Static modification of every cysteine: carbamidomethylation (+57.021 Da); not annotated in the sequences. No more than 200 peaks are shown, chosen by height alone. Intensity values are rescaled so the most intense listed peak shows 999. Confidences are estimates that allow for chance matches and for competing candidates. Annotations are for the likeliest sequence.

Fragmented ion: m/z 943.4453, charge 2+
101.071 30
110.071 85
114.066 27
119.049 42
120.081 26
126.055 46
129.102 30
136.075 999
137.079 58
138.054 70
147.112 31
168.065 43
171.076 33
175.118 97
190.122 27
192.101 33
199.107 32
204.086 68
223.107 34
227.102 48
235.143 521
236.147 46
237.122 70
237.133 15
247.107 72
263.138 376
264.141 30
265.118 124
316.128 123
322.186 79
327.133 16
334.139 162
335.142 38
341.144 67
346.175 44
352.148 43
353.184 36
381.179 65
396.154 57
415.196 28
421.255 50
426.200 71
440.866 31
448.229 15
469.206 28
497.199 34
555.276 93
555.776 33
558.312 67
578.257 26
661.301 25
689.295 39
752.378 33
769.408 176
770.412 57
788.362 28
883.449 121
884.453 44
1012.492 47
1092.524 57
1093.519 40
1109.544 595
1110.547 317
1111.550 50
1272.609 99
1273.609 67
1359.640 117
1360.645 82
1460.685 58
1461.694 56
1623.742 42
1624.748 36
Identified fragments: y1 = 175.118, y2 = 322.186, y3 = 421.255, y4 = 558.312, y6 = 769.408, y7 = 883.449, y8 = 1012.492, y9 = 1109.544, y9 2+ = 555.276, y10 = 1272.609, y11 = 1359.640, y12 = 1460.685, y13 = 1623.742, b2 = 263.138, b3 = 426.200, y6-NH3 = 752.378, y9-NH3 = 1092.524, a2 = 235.143, internal-PE-CO = 199.107, internal-PE = 227.102, internal-YT-CO = 237.122, internal-HV = 237.133, internal-YT-H2O = 247.107, internal-YT = 265.118, internal-YTS-H2O = 334.139, internal-PEN = 341.144, internal-YTS = 352.148, internal-PNHV = 448.229, internal-PENPNH = 689.295, H immonium = 110.071, F immonium = 120.081, Y immonium = 136.075, Y immonium 13C = 137.079, a2 13C = 236.147, b2 13C = 264.141, internal-YTS-H2O 13C = 335.142, y9 2+ 13C = 555.776, y6 13C = 770.412, y7 13C = 884.453, y9-NH3 13C = 1093.519, y9 13C = 1110.547, y9 13C2 = 1111.550, y10 13C = 1273.609, y11 13C = 1360.645, y12 13C = 1461.694, y13 13C = 1624.748
Interpretation: YVYTSYPENPNHVFR (firm)
Formula: C88H120N22O25
Monoisotopic mass: 1884.8795 Da
Bond coverage: 12 of 14
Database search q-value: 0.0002
Observed mass: 1884.876 Da

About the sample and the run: Sample: Rattus norvegicus. Sample details: method: nanoLC-MS/MS, data-dependent acquisition, label-free. Protein digestion was performed with trypsin.